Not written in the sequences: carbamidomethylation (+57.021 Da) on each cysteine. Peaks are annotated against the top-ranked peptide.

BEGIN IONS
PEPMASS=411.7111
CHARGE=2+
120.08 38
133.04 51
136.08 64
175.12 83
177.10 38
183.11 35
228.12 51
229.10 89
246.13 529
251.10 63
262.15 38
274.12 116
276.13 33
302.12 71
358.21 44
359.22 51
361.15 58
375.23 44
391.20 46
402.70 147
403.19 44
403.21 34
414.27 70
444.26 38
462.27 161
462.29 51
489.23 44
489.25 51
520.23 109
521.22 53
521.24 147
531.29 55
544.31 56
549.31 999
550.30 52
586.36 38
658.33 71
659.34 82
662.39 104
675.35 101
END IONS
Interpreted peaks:
| m/z | ion |
|---|---|
| 133.04 | a1 |
| 175.12 | y1 |
| 246.13 | a2 |
| 274.12 | b2 |
| 358.21 | y3-17 |
| 361.15 | b3 |
| 375.23 | y3 |
| 402.70 | prec-18^2 |
| 444.26 | y4-18 |
| 462.27 | y4 |
| 531.29 | y5-18 |
| 549.31 | y5 |
| 662.39 | y6 |
Call: CLSSSLR
Certainty: 0.99
Molecular formula: C32H59N11O12S
Calculated mass: 821.4065 Da
Mass error: +1.3 ppm
Backbone bonds with an ion: 5 of 6
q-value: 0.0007
From protein: Prolow-density lipoprotein receptor-related protein 1 (LRP1, Q07954)
Organism: Homo sapiens

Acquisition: Species: Homo sapiens. Protein digestion was performed with trypsin. The instrument was TripleTOF 5600.